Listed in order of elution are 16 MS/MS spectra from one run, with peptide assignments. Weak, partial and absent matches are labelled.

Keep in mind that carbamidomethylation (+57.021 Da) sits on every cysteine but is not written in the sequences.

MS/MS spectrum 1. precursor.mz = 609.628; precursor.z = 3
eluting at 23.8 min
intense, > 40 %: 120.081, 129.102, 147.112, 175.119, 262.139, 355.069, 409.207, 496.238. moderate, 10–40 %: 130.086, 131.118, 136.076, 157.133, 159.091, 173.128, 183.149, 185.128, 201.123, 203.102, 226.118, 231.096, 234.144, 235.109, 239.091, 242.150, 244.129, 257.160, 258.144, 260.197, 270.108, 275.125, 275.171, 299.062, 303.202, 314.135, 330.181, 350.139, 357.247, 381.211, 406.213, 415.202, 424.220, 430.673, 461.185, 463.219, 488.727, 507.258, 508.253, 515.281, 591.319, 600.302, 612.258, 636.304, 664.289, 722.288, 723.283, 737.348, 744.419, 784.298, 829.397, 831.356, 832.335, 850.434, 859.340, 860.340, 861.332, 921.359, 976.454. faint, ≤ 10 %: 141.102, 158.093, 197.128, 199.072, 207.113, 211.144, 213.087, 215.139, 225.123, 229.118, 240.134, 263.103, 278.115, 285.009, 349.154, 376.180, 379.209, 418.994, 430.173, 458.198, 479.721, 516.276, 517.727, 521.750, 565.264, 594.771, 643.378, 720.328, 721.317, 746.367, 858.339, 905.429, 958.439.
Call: LQHHTETELTETMQK isolated at M+1
How sure: 99%
Source protein: Coiled-coil domain-containing protein 18 (Ccdc18, Q640L5)
Peaks accounted for:
129.102 y1-H2O
130.086 y1-NH3
147.112 y1
225.123 b2-NH3
242.150 b2
257.160 y2-H2O
258.144 y2-NH3
275.171 y2
379.209 b3
406.213 y3
415.202 b7-H2O²⁺
461.185 int TETE
479.721 b8-H2O²⁺
488.727 b8²⁺
507.258 y4
516.276 b4
636.304 y5
720.328 y6-NH3
737.348 y6
746.367 b6
829.397 b7-H2O
850.434 y7
958.439 b8-H2O
976.454 b8

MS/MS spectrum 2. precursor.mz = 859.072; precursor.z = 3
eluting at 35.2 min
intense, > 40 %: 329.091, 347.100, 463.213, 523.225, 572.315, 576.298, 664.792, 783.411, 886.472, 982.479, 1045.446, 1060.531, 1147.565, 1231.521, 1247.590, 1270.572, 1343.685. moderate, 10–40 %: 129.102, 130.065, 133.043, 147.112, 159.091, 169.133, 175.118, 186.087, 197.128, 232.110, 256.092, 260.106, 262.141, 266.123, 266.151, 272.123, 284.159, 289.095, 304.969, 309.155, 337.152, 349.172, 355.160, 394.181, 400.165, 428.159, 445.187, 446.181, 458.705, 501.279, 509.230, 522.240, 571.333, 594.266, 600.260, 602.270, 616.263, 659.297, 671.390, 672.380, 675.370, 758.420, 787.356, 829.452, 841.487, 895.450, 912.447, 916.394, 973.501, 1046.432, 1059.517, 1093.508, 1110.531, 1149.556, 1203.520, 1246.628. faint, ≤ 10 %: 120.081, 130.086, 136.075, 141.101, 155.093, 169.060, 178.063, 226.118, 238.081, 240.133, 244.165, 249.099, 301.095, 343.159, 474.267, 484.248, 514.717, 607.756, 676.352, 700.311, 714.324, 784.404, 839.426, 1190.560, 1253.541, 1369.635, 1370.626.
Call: HQQQHQEEWPVSSSGASVAPAASR isolated at M+1
How sure: 99%
Source protein: Zinc finger protein 646 (Zfp646, Q6NV66)
Peaks accounted for:
159.091 imm. W
169.133 int PV-CO
175.118 y1
197.128 int PV
240.133 int APA
249.099 b2-NH3
266.123 b2
266.151 int PVS-H2O
284.159 int PVS
394.181 b3
458.705 b7²⁺
484.248 y5-NH3
501.279 y5
514.717 b8-NH3²⁺
522.240 b4
523.225 b8²⁺
572.315 y6
607.756 b9-NH3²⁺
616.263 b9²⁺
659.297 b5
664.792 b10²⁺
671.390 y7
714.324 b11²⁺
758.420 y8
787.356 b6
829.452 y9
886.472 y10
916.394 b7
973.501 y11
1045.446 b8
1060.531 y12
1147.565 y13
1203.520 a9
1231.521 b9
1246.628 y14
1343.685 y15

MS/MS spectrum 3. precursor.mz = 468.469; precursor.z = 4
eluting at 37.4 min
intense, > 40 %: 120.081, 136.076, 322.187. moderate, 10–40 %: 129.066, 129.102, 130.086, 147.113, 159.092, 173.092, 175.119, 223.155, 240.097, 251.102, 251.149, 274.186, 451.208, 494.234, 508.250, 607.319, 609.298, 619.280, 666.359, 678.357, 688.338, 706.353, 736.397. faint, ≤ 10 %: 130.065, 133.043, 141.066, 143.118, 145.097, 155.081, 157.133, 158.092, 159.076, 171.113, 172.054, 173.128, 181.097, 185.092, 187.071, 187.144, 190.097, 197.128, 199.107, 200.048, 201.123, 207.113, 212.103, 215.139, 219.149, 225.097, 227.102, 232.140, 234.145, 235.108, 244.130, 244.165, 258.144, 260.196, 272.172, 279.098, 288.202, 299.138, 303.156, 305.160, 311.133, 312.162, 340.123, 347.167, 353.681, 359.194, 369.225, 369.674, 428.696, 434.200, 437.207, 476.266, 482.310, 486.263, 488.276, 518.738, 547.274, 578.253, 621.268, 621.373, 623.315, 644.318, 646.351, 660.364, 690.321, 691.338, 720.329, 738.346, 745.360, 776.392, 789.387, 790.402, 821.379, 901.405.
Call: HIKEN[Deamidated]DYYTPTGEFR
How sure: 95%
Source protein: Dolichyl-diphosphooligosaccharide--protein glycosyltransferase subunit STT3A (Stt3a, P46978)
Peaks accounted for:
120.081 imm. F
136.076 imm. Y
141.066 int TG-H2O
158.092 y1-NH3
159.076 int TG
171.113 int TP-CO
175.119 y1
181.097 int TP-H2O
187.071 int GE
199.107 int TP
223.155 a2
251.102 int DY-CO
251.149 b2
258.144 int KE
279.098 int DY
303.156 b5-H2O²⁺
305.160 y2-NH3
312.162 b5²⁺
322.187 y2
353.681 y6²⁺
369.674 b6²⁺
434.200 y3-NH3
451.208 b7²⁺
508.250 y4
609.298 y5
623.315 b5
688.338 y6-H2O
706.353 y6
720.329 b6-H2O
738.346 b6
789.387 y7-H2O
901.405 b7

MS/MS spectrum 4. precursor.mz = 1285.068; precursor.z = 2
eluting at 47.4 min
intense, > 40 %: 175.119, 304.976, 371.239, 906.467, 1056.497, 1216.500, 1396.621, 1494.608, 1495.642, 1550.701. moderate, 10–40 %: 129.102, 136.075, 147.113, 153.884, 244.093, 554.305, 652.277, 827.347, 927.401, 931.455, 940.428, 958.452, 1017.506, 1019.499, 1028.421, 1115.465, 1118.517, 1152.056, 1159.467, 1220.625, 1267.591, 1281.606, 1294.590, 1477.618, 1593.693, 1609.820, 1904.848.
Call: VAGSEGSSSTLVDYTSTSSTGGS[Phospho]PVR
How sure: 90%
Source protein: E3 ubiquitin-protein ligase RBBP6 (Rbbp6, P97868)
Peaks accounted for:
136.075 imm. Y
175.119 y1
371.239 y3
554.305 y6-H3PO4
652.277 y6
927.401 y9
958.452 b11-H2O
1017.506 y11-H3PO4
1028.421 y10
1115.465 y11
1216.500 y12
1281.606 y13-H3PO4
1396.621 y14-H3PO4
1494.608 y14
1593.693 y15

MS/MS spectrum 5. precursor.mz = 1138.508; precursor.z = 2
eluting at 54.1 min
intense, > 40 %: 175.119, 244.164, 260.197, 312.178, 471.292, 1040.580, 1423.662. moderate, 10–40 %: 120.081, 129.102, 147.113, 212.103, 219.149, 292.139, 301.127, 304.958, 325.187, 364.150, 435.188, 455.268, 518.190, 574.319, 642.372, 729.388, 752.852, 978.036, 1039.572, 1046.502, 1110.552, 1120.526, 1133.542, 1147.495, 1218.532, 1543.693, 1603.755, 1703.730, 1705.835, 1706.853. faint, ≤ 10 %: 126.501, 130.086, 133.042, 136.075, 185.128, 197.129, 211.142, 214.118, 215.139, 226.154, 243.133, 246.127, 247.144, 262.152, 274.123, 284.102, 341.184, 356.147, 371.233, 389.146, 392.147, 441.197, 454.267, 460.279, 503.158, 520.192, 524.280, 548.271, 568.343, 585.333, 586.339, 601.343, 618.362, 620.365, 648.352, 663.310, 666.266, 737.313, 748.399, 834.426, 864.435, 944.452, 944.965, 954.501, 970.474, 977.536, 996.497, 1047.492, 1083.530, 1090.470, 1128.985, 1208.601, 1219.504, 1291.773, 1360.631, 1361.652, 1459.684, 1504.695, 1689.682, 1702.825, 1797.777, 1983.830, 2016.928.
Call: ELESLCPVEAGPGTCTFDHR isolated at M+1
How sure: 90%
Source protein: 2',5'-phosphodiesterase 12 (Pde12, Q3TIU4)
Peaks accounted for:
120.081 imm. F
133.042 imm. C(cam)
175.119 y1
215.139 a2
243.133 b2
312.178 y2
441.197 b4-H2O
1090.470 y9
1147.495 y10
1218.532 y11
1543.693 y14
1703.730 y15

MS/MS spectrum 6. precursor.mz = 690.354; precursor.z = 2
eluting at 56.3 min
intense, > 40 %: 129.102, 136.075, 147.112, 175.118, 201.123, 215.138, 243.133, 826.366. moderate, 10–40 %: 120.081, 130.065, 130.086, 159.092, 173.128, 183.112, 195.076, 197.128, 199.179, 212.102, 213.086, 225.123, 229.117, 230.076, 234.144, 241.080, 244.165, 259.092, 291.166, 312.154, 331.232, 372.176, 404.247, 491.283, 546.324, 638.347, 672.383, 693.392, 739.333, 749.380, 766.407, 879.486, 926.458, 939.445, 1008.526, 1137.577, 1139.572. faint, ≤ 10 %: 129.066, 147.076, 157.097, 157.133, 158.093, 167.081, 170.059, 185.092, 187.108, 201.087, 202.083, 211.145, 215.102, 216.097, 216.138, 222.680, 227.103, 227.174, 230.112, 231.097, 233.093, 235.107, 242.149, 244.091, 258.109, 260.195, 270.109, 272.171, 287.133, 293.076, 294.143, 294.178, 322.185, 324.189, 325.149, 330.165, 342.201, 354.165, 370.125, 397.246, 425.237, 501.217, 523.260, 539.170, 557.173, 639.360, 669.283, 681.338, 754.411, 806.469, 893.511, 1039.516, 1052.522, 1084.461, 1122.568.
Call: QENN[Deamidated]SLFSQALK
How sure: 60%
Alternative assignments: QENNSLFSQALK isolated at M+1 [25%]
Deamidation and a 13C precursor both add about 1 Da.
Source protein: Coiled-coil domain-containing protein 89 (Ccdc89, Q9DA73)
Peaks accounted for, taking the likeliest candidate:
120.081 imm. F
129.102 y1-H2O
130.086 y1-NH3
147.112 y1
230.112 a2
241.080 b2-NH3
258.109 b2
260.195 y2
331.232 y3
546.324 y5
557.173 b5-NH3
669.283 b6-H2O
681.338 parent-H2O²⁺
693.392 y6
806.469 y7
893.511 y8
1008.526 y9
1122.568 y10

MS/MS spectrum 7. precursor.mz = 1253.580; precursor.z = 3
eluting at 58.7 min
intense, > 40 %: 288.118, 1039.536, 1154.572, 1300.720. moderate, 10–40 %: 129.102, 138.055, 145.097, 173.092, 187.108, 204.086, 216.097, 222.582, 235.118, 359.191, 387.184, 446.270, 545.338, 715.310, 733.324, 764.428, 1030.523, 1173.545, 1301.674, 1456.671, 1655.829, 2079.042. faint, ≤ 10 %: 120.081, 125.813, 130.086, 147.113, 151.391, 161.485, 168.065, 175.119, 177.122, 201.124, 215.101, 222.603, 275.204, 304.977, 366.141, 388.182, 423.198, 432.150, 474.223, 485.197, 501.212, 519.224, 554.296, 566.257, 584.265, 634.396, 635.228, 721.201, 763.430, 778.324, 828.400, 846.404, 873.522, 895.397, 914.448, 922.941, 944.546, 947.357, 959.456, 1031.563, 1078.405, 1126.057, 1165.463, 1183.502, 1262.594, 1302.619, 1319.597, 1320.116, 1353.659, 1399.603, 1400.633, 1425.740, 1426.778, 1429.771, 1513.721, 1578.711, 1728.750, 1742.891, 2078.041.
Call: TADVSQMLLCSADDGDPHTSPEEPATSAGATVVGNKK isolated at M+2
How sure: 99%
Source protein: Taf7l2 (Taf7l2, Q3V063)
Peaks accounted for:
129.102 y1-H2O
130.086 y1-NH3
145.097 a2
147.113 y1
173.092 b2
187.108 int VS
201.124 int TV
215.101 int DV
216.097 int SQ
235.118 int PH
275.204 y2
288.118 b3
359.191 a4
387.184 b4
423.198 int PHTS
446.270 y4
474.223 b5
545.338 y5
584.265 b6-H2O
715.310 b7-H2O
733.324 b7
828.400 b8-H2O
846.404 b8
873.522 y9
944.546 y10
1030.523 y21-H2O²⁺
1039.536 y21²⁺
1300.720 y14
1319.597 y27²⁺
1399.603 y28²⁺
1429.771 y15
1655.829 y17
1742.891 y18
2078.041 y21
2079.042 y21 13C

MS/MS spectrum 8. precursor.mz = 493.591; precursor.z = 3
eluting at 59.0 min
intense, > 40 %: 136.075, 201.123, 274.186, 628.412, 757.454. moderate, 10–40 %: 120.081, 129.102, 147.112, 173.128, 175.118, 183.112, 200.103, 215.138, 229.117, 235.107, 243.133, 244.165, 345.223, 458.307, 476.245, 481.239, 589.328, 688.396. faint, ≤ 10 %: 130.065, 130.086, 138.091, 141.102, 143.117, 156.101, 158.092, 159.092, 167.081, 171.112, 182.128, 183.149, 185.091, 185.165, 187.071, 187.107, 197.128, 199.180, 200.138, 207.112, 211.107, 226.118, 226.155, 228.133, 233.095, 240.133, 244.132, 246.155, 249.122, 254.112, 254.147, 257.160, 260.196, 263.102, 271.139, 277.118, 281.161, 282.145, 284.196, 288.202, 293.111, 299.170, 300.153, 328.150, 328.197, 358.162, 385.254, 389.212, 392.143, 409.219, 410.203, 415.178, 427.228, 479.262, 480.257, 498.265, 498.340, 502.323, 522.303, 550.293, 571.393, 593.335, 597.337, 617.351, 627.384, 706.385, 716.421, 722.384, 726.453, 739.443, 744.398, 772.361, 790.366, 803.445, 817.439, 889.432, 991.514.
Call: QVAQAYEVLSDVR isolated at M+1
How sure: 99%
Source protein: DnaJ homolog subfamily B member 3 (Dnajb3, O35723)
Peaks accounted for:
136.075 imm. Y
158.092 y1-NH3
175.118 y1
200.138 a2
211.107 b2-NH3
228.133 b2
257.160 y2-NH3
271.139 int AQA
274.186 y2
281.161 b3-H2O
282.145 b3-NH3
299.170 b3
389.212 y3
409.219 y7²⁺
410.203 b4-NH3
427.228 b4
476.245 y4
480.257 b5-H2O
481.239 b5-NH3
498.265 b5
589.328 y5
688.396 y6
772.361 b7-H2O
790.366 b7
817.439 y7
889.432 b8

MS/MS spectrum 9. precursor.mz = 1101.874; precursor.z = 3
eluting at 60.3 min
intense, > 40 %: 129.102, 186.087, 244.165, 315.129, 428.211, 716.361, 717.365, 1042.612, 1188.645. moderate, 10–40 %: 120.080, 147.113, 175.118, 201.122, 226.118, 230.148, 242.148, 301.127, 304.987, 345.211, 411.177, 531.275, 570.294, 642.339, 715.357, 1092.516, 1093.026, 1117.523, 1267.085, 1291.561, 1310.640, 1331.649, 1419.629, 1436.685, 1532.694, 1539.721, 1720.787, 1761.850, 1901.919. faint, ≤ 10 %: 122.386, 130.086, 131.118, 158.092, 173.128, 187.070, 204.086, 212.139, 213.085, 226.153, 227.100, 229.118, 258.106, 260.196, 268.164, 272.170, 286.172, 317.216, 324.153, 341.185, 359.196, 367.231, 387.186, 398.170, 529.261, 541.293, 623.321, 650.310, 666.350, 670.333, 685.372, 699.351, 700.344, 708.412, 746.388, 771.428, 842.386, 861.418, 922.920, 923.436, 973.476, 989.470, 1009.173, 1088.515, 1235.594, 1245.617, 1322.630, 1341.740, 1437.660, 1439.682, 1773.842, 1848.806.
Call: NAEILTKPQFQAIQCAEDKQDETLGETPK isolated at M+1
How sure: 99%
Source protein: Inactive serine/threonine-protein kinase TEX14 (Tex14, Q7M6U3)
Peaks accounted for:
120.080 imm. F
129.102 y1-H2O
130.086 y1-NH3
147.113 y1
158.092 a2
186.087 b2
226.153 y2-H2O
229.118 y4-NH3²⁺
244.165 y2
315.129 b3
345.211 y3
411.177 b4-NH3
428.211 b4
531.275 y5
541.293 b5
623.321 y11²⁺
642.339 b6
989.470 y9
1117.523 y10
1245.617 y11
1267.085 y22²⁺
1322.630 y23-NH3²⁺
1341.740 b12
1720.787 y15
1848.806 y16

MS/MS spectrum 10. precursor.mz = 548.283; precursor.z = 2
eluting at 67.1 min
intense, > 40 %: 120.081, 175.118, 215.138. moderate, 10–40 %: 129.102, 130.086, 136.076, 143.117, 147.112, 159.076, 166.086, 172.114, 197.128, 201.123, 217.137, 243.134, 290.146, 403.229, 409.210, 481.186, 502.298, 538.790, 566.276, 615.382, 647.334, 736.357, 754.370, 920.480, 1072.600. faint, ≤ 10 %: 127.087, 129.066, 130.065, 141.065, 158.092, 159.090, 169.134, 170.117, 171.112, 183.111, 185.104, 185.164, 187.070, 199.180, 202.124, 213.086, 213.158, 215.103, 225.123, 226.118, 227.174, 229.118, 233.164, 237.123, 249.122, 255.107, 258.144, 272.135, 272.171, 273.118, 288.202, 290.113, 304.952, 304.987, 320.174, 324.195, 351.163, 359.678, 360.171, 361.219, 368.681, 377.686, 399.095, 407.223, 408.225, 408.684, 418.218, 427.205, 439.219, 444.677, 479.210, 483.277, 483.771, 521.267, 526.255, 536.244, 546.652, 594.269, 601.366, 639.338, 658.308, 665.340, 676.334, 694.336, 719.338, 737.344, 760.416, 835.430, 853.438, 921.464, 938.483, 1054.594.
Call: EIVDLVLDR + an aluminium ion in place of three protons (+23.958 Da) (site open)
How sure: 90%
Source protein: Tubulin alpha-3 chain (Tuba3a, P05214)
Peaks accounted for:
158.092 y1-NH3
175.118 y1
185.164 int IV-CO
201.123 int LD-CO
202.124 int LD-CO 13C
213.158 int IV
215.138 a2
225.123 b2-H2O
229.118 int LD
243.134 b2
272.135 y2-H2O
273.118 y2-NH3
290.146 y2
324.195 b3-H2O
368.681 y6-H2O²⁺
377.686 y6²⁺
403.229 y3
418.218 y7-H2O²⁺
481.186 b4
502.298 y4
566.276 a5
594.269 b5
615.382 y5
736.357 y6-H2O
737.344 y6-NH3
754.370 y6
835.430 y7-H2O
853.438 y7

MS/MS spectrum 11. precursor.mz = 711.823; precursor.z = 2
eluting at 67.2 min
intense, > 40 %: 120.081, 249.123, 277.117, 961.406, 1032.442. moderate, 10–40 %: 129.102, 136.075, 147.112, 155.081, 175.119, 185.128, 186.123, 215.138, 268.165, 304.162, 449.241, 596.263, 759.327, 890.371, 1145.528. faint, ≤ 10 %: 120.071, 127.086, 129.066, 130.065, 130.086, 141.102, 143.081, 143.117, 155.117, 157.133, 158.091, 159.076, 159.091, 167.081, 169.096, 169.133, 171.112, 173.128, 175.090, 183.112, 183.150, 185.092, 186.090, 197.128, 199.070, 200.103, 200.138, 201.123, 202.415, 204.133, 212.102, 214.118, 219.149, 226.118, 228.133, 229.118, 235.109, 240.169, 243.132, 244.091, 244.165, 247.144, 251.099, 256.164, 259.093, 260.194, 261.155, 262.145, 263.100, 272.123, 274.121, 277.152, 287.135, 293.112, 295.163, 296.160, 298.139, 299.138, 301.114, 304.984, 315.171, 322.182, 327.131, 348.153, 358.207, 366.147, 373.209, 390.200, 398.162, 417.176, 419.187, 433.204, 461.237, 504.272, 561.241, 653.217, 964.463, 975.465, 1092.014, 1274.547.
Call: FEIAAMYYEER isolated at M+1
How sure: 99%
Source protein: Cilia- and flagella-associated protein 70 (Cfap70, D3YVL2)
Peaks accounted for:
120.081 imm. F
136.075 imm. Y
143.081 int AA
157.133 int IA-CO
158.091 y1-NH3
175.119 y1
185.128 int IA
215.138 int EI-CO
243.132 int EI
249.123 a2
256.164 int IAA
259.093 int EE
274.121 int AAM
277.117 b2
287.135 y2-NH3
293.112 int YE
299.138 int YY-CO
304.162 y2
327.131 int YY
366.147 int AMY
390.200 b3
433.204 y3
461.237 b4
596.263 y4
759.327 y5
890.371 y6
961.406 y7
1032.442 y8
1145.528 y9

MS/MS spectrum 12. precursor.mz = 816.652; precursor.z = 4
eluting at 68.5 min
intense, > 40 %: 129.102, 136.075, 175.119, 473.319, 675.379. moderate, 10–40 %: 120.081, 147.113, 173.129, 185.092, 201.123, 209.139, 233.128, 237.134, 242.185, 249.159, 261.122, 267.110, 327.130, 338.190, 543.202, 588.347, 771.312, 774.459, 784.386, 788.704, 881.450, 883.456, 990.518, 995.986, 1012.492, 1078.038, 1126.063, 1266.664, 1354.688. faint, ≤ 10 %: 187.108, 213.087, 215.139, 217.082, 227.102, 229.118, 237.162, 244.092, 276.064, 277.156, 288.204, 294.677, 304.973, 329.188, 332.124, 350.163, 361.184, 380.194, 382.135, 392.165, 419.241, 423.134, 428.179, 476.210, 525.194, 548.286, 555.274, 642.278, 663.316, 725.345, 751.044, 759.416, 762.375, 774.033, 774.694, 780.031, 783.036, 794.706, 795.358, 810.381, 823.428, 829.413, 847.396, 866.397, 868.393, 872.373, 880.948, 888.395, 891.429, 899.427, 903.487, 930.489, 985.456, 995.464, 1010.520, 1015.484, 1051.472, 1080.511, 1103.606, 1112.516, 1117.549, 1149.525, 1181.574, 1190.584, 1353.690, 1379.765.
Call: LKPDNTDVEPYMVDEHIYLSEVSN[Deamidated]GLKR isolated at M+1
How sure: 45%
Peaks accounted for:
136.075 imm. Y
173.129 int LS-CO
175.119 y1
185.092 int PD-CO
187.108 int VS
201.123 int LS
213.087 int PD
217.082 int TD
227.102 int EP
229.118 int VE
233.128 int PY-CO
237.162 y4²⁺
242.185 b2
249.159 int IY-CO
261.122 int PY
267.110 int EH
277.156 int IY
294.677 y5²⁺
327.130 int PDN
329.188 y6-H2O²⁺
338.190 y6²⁺
380.194 int EHI
382.135 int DEH
392.165 int PYM
428.179 int PDNT
473.319 y4
543.202 int PDNTD
555.274 b10²⁺
588.347 y5
642.278 int PDNTDV
675.379 y6
751.044 y19³⁺
774.459 y7
784.386 b7
823.428 y14²⁺
880.948 y15²⁺
881.450 y15²⁺ 13C
883.456 b8
903.487 y8
930.489 y16²⁺
990.518 y9
995.464 b9-NH3
995.986 y17²⁺
1012.492 b9
1080.511 b18²⁺
1103.606 y10
1117.549 y19-NH3²⁺
1126.063 y19²⁺
1181.574 y20-H2O²⁺
1190.584 y20²⁺
1266.664 y11
1379.765 y12

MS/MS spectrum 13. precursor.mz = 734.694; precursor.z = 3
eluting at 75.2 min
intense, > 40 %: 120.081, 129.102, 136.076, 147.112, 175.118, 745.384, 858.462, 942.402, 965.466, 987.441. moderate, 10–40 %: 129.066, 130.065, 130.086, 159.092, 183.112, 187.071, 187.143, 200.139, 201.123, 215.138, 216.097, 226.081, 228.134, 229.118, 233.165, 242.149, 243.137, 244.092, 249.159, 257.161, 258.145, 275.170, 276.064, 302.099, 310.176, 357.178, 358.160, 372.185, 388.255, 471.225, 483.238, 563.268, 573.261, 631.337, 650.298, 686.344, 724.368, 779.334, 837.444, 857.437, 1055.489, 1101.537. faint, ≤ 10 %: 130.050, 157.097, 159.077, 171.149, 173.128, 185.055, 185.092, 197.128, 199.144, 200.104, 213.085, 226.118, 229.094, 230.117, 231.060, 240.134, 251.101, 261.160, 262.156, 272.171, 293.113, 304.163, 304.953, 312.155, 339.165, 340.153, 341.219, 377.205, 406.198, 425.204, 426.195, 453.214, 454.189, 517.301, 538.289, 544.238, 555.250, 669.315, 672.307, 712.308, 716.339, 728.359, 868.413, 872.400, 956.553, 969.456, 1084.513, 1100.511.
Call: NKENSLADDLNELNNELQK isolated at M+1
How sure: 99%
Source protein: Centrosomal protein of 290 kDa (Cep290, Q6A078)
Peaks accounted for:
129.102 y1-H2O
130.086 y1-NH3
147.112 y1
226.118 b2-NH3
257.161 y2-H2O
258.145 y2-NH3
275.170 y2
302.099 int ADD
339.165 int LNE-H2O
357.178 int LNE
372.185 b3
388.255 y3
517.301 y4
555.250 b5-H2O
573.261 b5
631.337 y5
669.315 b6-NH3
672.307 b12²⁺
686.344 b6
728.359 parent-H2O³⁺
745.384 y6
858.462 y7
872.400 b8
987.441 b9
1084.513 y9-NH3
1100.511 b10
1101.537 y9

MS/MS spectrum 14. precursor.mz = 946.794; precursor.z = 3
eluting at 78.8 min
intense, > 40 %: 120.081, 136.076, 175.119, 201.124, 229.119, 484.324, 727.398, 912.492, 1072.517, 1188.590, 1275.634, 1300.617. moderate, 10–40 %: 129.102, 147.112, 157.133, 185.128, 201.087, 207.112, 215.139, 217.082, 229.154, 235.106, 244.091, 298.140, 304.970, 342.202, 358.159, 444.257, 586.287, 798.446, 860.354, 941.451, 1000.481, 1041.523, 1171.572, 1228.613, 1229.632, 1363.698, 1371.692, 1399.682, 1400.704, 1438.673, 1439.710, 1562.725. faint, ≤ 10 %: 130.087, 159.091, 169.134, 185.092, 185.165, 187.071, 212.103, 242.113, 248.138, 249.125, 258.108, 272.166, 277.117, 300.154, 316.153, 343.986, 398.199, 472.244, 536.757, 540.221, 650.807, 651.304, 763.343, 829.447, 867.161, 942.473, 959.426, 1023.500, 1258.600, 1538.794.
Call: DLLVGRDDGMVEVYSFENANEPVLR isolated at M+1
How sure: 99%
Source protein: BBSome complex member BBS7 (Bbs7, Q8K2G4)
Peaks accounted for:
120.081 imm. F
136.076 imm. Y
175.119 y1
201.124 a2
207.112 int SF-CO
229.119 b2
235.106 int SF
244.091 int EN
249.125 int FE-CO
277.117 int FE
342.202 b3
484.324 y4
536.757 b10²⁺
586.287 b11²⁺
650.807 b12²⁺
651.304 b12²⁺ 13C
727.398 y6
798.446 y7
912.492 y8
941.451 b9
1041.523 y9
1072.517 b10
1171.572 b11
1188.590 y10
1258.600 y11-NH3
1275.634 y11
1300.617 b12
1371.692 a13
1399.682 b13
1438.673 y12
1562.725 b14

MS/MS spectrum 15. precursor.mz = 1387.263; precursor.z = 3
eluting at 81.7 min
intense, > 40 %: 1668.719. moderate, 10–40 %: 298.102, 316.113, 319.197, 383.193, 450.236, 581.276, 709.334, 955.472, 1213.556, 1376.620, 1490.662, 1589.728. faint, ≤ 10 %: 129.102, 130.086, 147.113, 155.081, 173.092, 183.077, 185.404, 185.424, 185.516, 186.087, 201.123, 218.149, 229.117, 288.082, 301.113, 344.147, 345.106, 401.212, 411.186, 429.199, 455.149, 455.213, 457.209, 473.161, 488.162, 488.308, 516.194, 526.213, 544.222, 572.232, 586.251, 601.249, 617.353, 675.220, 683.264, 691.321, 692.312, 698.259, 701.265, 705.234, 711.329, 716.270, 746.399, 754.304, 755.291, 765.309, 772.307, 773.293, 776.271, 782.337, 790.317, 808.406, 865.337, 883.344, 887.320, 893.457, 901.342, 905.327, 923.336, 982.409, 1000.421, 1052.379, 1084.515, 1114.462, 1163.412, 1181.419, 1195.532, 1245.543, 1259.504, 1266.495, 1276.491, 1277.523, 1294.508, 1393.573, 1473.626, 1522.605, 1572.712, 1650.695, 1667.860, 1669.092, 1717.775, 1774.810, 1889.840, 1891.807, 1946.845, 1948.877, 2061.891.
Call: CHAANPNGRYYWGGLYSWDMSKHGTDDGVVWMN[Deamidated]WK
How sure: 40%
Alternative assignments: CHAANPNGRYYWGGLYSWDMSKHGTDDGVVWMNWK isolated at M+1 [15%]
Deamidation and a 13C precursor both add about 1 Da.
Peaks accounted for, taking the likeliest candidate:
129.102 y1-H2O
130.086 y1-NH3
147.113 y1
298.102 b2
765.309 b7
1376.620 b23²⁺
1473.626 b12-NH3
1490.662 b12
1717.775 b15

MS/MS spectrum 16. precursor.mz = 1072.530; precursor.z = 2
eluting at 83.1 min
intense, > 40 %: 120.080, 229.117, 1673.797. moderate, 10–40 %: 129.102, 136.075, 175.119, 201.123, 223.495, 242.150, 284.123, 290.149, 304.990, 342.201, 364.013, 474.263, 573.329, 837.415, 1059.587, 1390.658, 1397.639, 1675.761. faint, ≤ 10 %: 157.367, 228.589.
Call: LDLQPGESEDMLELVAEVR isolated at M+1
How sure: 90%
Source protein: Splicing factor, arginine/serine-rich 19 (Scaf1, Q5U4C3)
Peaks accounted for:
175.119 y1
201.123 a2
229.117 b2
242.150 int LQ
284.123 int PGE
342.201 b3
474.263 y4
573.329 y5
837.415 y15²⁺
1059.587 y9
1673.797 y15

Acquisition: Source species: Mus musculus. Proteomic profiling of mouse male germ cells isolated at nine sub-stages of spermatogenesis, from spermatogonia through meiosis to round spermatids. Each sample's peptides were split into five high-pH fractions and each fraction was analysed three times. Sample conditions: material: male germ cells; time: round spermatids; fraction: fraction 1. Digestion of the proteins employed trypsin. The instrument was Q Exactive HF, and the fragmentation method was HCD.